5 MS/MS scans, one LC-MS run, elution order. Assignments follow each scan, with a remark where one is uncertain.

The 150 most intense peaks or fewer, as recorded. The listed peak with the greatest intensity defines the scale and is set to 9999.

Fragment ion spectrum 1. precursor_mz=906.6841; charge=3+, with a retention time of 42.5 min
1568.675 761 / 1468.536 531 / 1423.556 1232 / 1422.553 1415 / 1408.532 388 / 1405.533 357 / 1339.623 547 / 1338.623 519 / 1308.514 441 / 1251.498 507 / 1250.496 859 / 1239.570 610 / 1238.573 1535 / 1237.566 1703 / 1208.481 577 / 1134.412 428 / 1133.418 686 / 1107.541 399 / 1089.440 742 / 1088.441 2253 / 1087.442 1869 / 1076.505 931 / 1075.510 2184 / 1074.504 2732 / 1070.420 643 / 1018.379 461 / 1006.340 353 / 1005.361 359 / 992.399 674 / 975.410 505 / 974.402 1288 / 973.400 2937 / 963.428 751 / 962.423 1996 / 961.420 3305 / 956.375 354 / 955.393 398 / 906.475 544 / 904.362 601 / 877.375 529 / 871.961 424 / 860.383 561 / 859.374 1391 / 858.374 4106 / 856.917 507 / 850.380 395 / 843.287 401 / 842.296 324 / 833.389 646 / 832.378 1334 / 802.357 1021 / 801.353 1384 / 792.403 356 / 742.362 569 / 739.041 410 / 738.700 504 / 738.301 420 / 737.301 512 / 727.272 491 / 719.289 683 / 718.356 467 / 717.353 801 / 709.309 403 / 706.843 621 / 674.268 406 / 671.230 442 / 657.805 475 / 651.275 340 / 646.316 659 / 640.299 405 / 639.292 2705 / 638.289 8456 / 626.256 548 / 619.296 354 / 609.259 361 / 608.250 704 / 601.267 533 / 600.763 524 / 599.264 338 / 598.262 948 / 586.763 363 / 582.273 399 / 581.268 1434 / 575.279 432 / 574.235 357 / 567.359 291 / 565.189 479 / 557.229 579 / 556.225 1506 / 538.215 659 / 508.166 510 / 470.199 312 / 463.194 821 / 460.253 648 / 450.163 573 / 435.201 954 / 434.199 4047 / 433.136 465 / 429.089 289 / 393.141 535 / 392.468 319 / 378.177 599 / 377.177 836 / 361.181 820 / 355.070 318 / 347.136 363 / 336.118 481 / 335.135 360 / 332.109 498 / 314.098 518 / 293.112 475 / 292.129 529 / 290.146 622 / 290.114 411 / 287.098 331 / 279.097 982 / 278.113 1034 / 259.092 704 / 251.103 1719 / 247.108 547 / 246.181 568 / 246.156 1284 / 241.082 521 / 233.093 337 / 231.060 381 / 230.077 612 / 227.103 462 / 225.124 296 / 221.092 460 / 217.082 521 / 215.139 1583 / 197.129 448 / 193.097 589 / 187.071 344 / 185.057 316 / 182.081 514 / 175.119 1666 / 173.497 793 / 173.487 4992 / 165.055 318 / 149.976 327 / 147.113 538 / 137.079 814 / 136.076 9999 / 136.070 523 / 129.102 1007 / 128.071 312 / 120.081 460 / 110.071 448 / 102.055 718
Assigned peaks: 175.119 = y1, 290.146 = y2, 377.177 = y3, 434.199 = y4, 581.268 = y5, 638.289 = y6, 801.353 = y7, 858.374 = y8, 973.400 = y9, 1087.442 = y10, 1250.496 = y11, 1422.553 = y13, 292.129 = b3, 463.194 = b6, 626.256 = b7, 1133.418 = b12, 1468.536 = b15, 955.393 = y9-H2O, 956.375 = y9-NH3, 1070.420 = y10-NH3, 1405.533 = y13-NH3, 608.250 = b7-H2O, 435.201 = a6, 598.262 = a7, 193.097 = int(YG-CO), 221.092 = int(YG), 230.077 = int(ND), 231.060 = int(DD), 251.103 = int(YD-CO), 278.113 = int(YN), 279.097 = int(YD), 287.098 = int(NDG), 335.135 = int(GYN), 336.118 = int(GYD), 393.141 = int(YND), 450.163 = int(N[Deamidated]GYN), 120.081 = imm. F, 136.076 = imm. Y, 137.079 = imm. Y isotope, 582.273 = y5 isotope, 599.264 = a7 isotope, 639.292 = y6 isotope, 640.299 = y6 2nd isotope, 802.357 = y7 isotope, 859.374 = y8 isotope, 860.383 = y8 2nd isotope, 974.402 = y9 isotope, 975.410 = y9 2nd isotope, 1088.441 = y10 isotope, 1089.440 = y10 2nd isotope, 1134.412 = b12 isotope, 1251.498 = y11 isotope, 1423.556 = y13 isotope
Proposed sequence: GAYGGGYGGYDDYN[Deamidated]GYNDGYGFGSDR
Conf.: 90%
Other contenders: n/a

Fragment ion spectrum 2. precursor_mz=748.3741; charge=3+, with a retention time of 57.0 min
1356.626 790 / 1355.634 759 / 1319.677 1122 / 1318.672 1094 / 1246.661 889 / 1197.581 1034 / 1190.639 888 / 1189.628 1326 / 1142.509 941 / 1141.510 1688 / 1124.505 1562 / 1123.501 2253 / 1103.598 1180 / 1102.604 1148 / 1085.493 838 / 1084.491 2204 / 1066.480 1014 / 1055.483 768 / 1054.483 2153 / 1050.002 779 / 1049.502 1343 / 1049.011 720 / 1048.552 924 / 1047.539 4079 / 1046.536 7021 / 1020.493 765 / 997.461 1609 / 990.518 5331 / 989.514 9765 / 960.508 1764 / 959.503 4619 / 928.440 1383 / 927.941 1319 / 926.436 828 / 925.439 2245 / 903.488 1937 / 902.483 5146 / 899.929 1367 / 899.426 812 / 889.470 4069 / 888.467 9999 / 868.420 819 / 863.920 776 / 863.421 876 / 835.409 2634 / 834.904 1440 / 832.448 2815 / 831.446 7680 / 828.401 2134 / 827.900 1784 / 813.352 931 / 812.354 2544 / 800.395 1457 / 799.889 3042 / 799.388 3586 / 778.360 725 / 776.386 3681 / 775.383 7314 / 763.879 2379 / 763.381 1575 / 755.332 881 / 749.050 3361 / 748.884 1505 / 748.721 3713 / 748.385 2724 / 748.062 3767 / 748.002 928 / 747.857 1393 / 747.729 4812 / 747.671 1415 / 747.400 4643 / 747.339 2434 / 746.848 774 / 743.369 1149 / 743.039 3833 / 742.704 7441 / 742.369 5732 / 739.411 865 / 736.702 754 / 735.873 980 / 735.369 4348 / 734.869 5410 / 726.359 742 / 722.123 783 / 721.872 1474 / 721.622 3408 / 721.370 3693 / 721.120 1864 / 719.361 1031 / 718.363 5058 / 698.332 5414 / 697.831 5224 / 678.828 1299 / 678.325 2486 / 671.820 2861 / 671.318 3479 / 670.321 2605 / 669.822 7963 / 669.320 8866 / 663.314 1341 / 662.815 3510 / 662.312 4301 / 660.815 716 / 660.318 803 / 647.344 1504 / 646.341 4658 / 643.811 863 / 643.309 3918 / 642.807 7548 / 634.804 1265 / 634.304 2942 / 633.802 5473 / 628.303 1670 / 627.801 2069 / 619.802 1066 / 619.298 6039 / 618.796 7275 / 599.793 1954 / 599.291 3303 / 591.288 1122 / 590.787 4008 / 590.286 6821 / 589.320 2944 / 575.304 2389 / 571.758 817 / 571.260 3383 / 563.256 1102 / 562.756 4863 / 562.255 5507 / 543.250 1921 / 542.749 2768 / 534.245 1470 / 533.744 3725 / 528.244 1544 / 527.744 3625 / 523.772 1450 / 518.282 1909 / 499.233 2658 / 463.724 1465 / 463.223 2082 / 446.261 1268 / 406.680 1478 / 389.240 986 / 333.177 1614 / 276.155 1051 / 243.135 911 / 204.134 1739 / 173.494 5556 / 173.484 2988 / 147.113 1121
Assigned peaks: 147.113 = y1, 276.155 = y2, 389.240 = y3, 518.282 = y4, 589.320 = y5, 718.363 = y6, 831.446 = y7, 902.483 = y8, 989.514 = y9, 1102.604 = y10, 1189.628 = y11, 1318.672 = y12, 812.354 = b6, 406.680 = b6++, 925.439 = b7, 463.223 = b7++, 1054.483 = b8, 527.744 = b8++, 1141.510 = b9, 571.260 = b9++, 627.801 = b10++, 671.318 = b11++, 763.381 = b13++, 827.900 = b14++, 863.421 = b15++, 927.941 = b16++, 1049.011 = b18++, 1123.501 = b9-H2O, 562.255 = b9-H2O++, 618.796 = b10-H2O++, 662.312 = b11-H2O++, 697.831 = b12-H2O++, 742.369 = precursor-H2O+++, 243.135 = int(LE), 463.724 = b7++ isotope, 528.244 = b8++ isotope, 562.756 = b9-H2O++ isotope, 563.256 = b9-H2O++ 2nd isotope, 571.758 = b9++ isotope, 619.298 = b10-H2O++ isotope, 619.802 = b10-H2O++ 2nd isotope, 628.303 = b10++ isotope, 662.815 = b11-H2O++ isotope, 663.314 = b11-H2O++ 2nd isotope, 671.820 = b11++ isotope, 698.332 = b12-H2O++ isotope, 719.361 = y6 isotope, 742.704 = precursor-H2O+++ isotope, 743.039 = precursor-H2O+++ 2nd isotope, 743.369 = precursor-H2O+++ 3rd isotope, 763.879 = b13++ isotope, 813.352 = b6 isotope, 828.401 = b14++ isotope, 832.448 = y7 isotope, 863.920 = b15++ isotope, 903.488 = y8 isotope, 926.436 = b7 isotope, 928.440 = b16++ isotope, 990.518 = y9 isotope, 1055.483 = b8 isotope, 1103.598 = y10 isotope, 1124.505 = b9-H2O isotope, 1142.509 = b9 isotope, 1190.639 = y11 isotope, 1319.677 = y12 isotope
Proposed sequence: RPEDQE[Carbamidomethyl]LESLSAIEAELEK
Conf.: 20%
Other contenders: RPED[Carbamidomethyl]QELESLSAIEAELEK - 20%; RPE[Carbamidomethyl]DQELESLSAIEAELEK - 20%; [Carbamidomethyl]-RPEDQELESLSAIEAELEK - 10%
The site of the modification is ambiguous.

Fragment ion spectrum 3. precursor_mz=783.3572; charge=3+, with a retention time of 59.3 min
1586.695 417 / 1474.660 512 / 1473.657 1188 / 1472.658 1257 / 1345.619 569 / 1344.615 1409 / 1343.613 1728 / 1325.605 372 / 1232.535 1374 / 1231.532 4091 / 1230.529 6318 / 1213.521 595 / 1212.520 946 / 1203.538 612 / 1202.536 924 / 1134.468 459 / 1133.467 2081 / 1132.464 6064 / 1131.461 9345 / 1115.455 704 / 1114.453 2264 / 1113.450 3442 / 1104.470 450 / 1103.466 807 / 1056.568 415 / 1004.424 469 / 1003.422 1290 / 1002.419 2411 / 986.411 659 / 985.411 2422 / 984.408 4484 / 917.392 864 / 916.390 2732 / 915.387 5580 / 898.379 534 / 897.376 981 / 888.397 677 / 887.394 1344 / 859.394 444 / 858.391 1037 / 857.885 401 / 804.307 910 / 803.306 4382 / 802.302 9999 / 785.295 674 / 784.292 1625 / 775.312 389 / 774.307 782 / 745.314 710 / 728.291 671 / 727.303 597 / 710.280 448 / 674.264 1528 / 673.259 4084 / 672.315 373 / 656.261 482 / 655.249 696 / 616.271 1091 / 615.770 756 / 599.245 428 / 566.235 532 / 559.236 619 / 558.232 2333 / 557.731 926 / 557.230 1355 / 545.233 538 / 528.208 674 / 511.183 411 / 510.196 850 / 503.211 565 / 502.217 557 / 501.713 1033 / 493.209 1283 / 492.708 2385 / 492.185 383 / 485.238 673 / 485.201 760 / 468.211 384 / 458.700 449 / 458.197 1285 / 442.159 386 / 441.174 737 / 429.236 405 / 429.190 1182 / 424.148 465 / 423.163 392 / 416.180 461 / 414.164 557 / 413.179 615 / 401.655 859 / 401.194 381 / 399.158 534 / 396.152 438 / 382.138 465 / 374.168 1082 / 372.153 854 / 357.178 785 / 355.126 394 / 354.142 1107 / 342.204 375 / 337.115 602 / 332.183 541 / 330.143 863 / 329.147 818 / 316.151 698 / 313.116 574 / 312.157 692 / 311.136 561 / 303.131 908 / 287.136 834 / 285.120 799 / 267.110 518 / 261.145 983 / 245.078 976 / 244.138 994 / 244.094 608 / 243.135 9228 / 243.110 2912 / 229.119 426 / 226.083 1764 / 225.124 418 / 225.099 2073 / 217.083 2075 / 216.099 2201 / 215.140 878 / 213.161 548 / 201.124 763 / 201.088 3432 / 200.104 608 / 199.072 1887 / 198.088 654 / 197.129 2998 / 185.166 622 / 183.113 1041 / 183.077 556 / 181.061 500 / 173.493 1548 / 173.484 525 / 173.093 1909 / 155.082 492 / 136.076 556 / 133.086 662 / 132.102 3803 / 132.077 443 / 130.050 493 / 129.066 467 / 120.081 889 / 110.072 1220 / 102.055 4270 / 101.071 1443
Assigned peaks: 132.102 = y1, 261.145 = y2, 332.183 = y3, 225.099 = b2, 429.190 = b4, 558.232 = b5, 673.259 = b6, 802.302 = b7, 401.655 = b7++, 915.387 = b8, 458.197 = b8++, 1002.419 = b9, 501.713 = b9++, 1131.461 = b10, 566.235 = b10++, 1230.529 = b11, 615.770 = b11++, 1343.613 = b12, 672.315 = b12++, 1472.658 = b13, 1586.695 = b14, 857.885 = b15++, 243.135 = y2-H2O, 858.391 = y8-H2O, 655.249 = b6-H2O, 897.376 = b8-H2O, 984.408 = b9-H2O, 492.708 = b9-H2O++, 1113.450 = b10-H2O, 557.230 = b10-H2O++, 1212.520 = b11-H2O, 1325.605 = b12-H2O, 401.194 = a4, 774.307 = a7, 887.394 = a8, 1103.466 = a10, 1202.536 = a11, 173.093 = int(AE-CO), 183.077 = int(AE-H2O), 183.113 = int(LS-H2O), 185.166 = int(VL-CO), 198.088 = int(QS-H2O), 199.072 = int(SE-H2O), 200.104 = int(QA), 201.088 = int(AE), 201.124 = int(LS), 213.161 = int(VL), 216.099 = int(QS), 217.083 = int(SE), 226.083 = int(EN-H2O), 229.119 = int(EV), 243.110 = int(NQ), 244.094 = int(EN), 245.078 = int(ED), 285.120 = int(QSS-H2O), 287.136 = int(SQA), 303.131 = int(QSS), 311.136 = int(QAE-H2O), 316.151 = int(SEV), 329.147 = int(QAE), 330.143 = int(NQS), 342.204 = int(EVL), 354.142 = int(ENQ-H2O), 357.178 = int(LEN), 372.153 = int(ENQ), 374.168 = int(SSQA), 416.180 = int(SQAE), 429.236 = int(LSEV), 485.238 = int(LENQ), 101.071 = imm. Q, 102.055 = imm. E, 110.072 = imm. H, 120.081 = imm. F, 244.138 = y2-H2O isotope, 458.700 = b8++ isotope, 493.209 = b9-H2O++ isotope, 502.217 = b9++ isotope, 557.731 = b10-H2O++ isotope, 559.236 = b5 isotope, 616.271 = b11++ isotope, 674.264 = b6 isotope, 775.312 = a7 isotope, 803.306 = b7 isotope, 804.307 = b7 2nd isotope, 859.394 = y8-H2O isotope, 888.397 = a8 isotope, 898.379 = b8-H2O isotope, 916.390 = b8 isotope, 917.392 = b8 2nd isotope, 985.411 = b9-H2O isotope, 986.411 = b9-H2O 2nd isotope, 1003.422 = b9 isotope, 1004.424 = b9 2nd isotope, 1104.470 = a10 isotope, 1114.453 = b10-H2O isotope, 1115.455 = b10-H2O 2nd isotope, 1132.464 = b10 isotope, 1133.467 = b10 2nd isotope, 1134.468 = b10 3rd isotope, 1203.538 = a11 isotope, 1213.521 = b11-H2O isotope, 1231.532 = b11 isotope, 1232.535 = b11 2nd isotope, 1344.615 = b12 isotope, 1345.619 = b12 2nd isotope, 1473.657 = b13 isotope, 1474.660 = b13 2nd isotope
Proposed sequence: HSGFEDELSEVLENQSSQAEL
Conf.: 99%
Other contenders: n/a

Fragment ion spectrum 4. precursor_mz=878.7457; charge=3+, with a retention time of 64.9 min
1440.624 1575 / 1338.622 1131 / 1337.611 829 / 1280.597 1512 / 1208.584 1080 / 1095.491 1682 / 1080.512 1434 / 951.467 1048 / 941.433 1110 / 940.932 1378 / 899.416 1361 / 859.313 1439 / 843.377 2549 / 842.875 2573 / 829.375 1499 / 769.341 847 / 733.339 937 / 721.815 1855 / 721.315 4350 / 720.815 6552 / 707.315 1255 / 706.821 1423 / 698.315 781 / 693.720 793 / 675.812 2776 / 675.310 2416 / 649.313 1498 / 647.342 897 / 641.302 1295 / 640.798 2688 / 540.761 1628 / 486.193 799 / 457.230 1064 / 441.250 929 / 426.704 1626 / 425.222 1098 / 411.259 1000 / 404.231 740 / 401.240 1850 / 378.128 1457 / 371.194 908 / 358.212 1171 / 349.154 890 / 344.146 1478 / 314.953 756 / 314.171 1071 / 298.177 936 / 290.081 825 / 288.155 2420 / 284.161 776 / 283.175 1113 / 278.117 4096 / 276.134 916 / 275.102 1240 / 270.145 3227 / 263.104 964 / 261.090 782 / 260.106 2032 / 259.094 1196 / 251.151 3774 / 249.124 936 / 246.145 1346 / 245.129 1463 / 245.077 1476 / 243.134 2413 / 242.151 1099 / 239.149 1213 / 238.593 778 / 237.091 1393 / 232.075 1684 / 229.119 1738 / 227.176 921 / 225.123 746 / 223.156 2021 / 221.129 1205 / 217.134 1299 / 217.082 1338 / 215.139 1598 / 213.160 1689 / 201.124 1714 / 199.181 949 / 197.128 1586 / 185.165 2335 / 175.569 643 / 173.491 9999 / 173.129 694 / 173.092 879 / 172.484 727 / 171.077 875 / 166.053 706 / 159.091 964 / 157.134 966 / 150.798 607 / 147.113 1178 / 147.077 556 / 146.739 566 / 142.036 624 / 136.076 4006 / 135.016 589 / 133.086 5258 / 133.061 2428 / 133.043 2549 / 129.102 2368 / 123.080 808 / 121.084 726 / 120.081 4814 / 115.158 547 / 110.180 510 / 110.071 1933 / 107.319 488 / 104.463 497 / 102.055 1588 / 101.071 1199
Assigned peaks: 133.061 = y1, 246.145 = y2, 251.151 = b2, 426.704 = b7++, 951.467 = b8, 1080.512 = b9, 540.761 = b9++, 1280.597 = b11, 640.798 = b11++, 1440.624 = b12, 720.815 = b12++, 769.341 = b13++, 842.875 = b14++, 899.416 = b15++, 229.119 = y2-NH3, 457.230 = y4-NH3, 1337.611 = y11-NH3, 940.932 = b16-H2O++, 223.156 = a2, 314.171 = int(LAE), 344.146 = int(DDL), 358.212 = int(PFL), 378.128 = int(FDD), 102.055 = imm. E, 110.071 = imm. H, 120.081 = imm. F, 133.043 = imm. C(cam), 136.076 = imm. Y, 121.084 = imm. F isotope, 641.302 = b11++ isotope, 721.315 = b12++ isotope, 721.815 = b12++ 2nd isotope, 843.377 = b14++ isotope, 941.433 = b16-H2O++ isotope, 1338.622 = y11-NH3 isotope
Proposed sequence: HLAEYTHVEAEC[Carbamidomethyl]PFLTFDDLLN
Conf.: 99%
Other contenders: n/a

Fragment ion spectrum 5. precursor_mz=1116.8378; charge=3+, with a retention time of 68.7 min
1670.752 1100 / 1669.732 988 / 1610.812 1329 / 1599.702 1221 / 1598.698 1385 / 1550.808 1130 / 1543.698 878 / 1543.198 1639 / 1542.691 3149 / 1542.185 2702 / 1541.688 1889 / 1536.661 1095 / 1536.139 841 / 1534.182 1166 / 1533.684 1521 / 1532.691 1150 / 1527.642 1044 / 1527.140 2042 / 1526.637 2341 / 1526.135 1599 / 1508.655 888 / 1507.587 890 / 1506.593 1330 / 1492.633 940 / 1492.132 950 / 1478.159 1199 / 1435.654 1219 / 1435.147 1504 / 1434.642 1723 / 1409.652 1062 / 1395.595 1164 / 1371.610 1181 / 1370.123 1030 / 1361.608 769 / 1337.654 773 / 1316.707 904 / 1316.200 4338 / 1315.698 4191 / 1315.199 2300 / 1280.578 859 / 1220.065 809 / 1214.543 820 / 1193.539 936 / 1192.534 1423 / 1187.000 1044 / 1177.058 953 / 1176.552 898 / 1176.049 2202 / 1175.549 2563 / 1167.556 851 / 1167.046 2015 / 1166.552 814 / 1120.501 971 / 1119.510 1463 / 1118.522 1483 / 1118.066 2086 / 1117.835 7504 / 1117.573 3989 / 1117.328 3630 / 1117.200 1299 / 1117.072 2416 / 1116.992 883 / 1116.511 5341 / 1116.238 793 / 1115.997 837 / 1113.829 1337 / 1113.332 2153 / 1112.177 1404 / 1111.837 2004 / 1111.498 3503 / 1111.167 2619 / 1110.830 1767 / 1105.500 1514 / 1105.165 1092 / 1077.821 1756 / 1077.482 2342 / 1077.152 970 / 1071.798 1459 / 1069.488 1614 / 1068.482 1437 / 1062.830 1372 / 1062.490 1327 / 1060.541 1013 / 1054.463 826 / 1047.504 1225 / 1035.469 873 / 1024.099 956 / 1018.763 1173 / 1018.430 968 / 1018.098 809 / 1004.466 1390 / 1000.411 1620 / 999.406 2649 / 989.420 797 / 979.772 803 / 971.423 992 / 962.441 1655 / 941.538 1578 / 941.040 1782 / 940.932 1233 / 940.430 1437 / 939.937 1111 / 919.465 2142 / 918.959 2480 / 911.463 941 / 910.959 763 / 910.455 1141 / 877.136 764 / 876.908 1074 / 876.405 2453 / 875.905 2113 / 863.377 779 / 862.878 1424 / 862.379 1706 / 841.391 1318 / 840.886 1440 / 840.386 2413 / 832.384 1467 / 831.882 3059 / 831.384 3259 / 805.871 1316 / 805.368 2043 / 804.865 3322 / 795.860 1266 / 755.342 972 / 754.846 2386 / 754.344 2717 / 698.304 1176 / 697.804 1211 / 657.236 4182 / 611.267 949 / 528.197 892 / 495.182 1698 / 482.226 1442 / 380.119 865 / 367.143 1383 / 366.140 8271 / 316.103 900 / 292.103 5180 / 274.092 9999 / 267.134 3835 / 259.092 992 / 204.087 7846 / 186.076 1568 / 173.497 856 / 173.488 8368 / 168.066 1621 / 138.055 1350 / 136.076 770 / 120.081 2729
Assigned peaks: 267.134 = y2, 482.226 = y4, 611.267 = y5, 999.406 = y8, 1598.698 = y13, 1669.732 = y14, 1192.534 = b10, 697.804 = b12++, 754.344 = b13++, 804.865 = b14++, 840.386 = b15++, 875.905 = b16++, 939.937 = b17++, 1068.482 = b19++, 1175.549 = b21++, 1541.688 = b27++, 831.384 = b7-H2O, 795.860 = b14-H2O++, 1166.552 = b21-H2O++, 1167.046 = b21-NH3++, 1532.691 = b27-H2O++, 1110.830 = precursor-H2O+++, 120.081 = imm. F, 136.076 = imm. Y, 698.304 = b12++ isotope, 754.846 = b13++ isotope, 755.342 = b13++ 2nd isotope, 805.368 = b14++ isotope, 805.871 = b14++ 2nd isotope, 832.384 = b7-H2O isotope, 840.886 = b15++ isotope, 841.391 = b15++ 2nd isotope, 876.405 = b16++ isotope, 876.908 = b16++ 2nd isotope, 1000.411 = y8 isotope, 1111.167 = precursor-H2O+++ isotope, 1111.498 = precursor-H2O+++ 2nd isotope, 1111.837 = precursor-H2O+++ 3rd isotope, 1167.556 = b21-NH3++ isotope, 1176.049 = b21++ isotope, 1176.552 = b21++ 2nd isotope, 1177.058 = b21++ 3rd isotope, 1193.539 = b10 isotope, 1542.185 = b27++ isotope, 1542.691 = b27++ 2nd isotope, 1543.198 = b27++ 3rd isotope, 1599.702 = y13 isotope
Proposed sequence: EALKDEYDDLSDLTAAQQETLSDWESQFT
Conf.: 90%
Other contenders: n/a

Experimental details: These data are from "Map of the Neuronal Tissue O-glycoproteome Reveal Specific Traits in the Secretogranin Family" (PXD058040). Origin (species): Homo sapiens. The study maps GalNAc-type O-glycosylation and glycosaminoglycan (GAG) attachment sites on neuronal proteins. These runs analyse GAG-glycopeptides from the secretome of wild-type SH-SY5Y neuroblastoma cells, used to identify GAG attachment sites, for example on Chromogranin A. The enzyme used for digestion was trypsin. Fragmentation: HCD; instrument: Orbitrap Fusion.